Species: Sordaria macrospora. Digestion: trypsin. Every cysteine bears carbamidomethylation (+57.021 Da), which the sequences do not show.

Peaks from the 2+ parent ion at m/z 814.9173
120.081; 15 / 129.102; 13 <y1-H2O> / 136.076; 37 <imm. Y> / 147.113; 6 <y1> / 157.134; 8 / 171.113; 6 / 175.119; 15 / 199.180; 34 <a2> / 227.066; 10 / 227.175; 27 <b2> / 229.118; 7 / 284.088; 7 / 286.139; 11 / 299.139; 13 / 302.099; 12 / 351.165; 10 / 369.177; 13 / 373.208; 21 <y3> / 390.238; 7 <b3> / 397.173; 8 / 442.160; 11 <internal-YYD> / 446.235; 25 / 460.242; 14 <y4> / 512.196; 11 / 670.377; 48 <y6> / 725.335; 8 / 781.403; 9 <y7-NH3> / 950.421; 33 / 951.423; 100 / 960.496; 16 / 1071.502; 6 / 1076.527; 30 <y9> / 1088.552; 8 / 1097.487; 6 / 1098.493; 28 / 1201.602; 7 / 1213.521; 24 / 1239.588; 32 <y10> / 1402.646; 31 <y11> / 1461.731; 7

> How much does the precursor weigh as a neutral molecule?
Computed: 1627.820 Da. Method: (m/z − 1.00728) × 2.

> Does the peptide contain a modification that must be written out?
No, none to report.

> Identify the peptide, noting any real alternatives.
* LLYYDYQPLSPEK (99%)

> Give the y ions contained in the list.
y1, y3, y4, y6, y9, y10 and y11.

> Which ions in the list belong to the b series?
b2 and b3.

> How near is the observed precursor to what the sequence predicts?
Expected m/z 814.9140; deviation +4.1 ppm.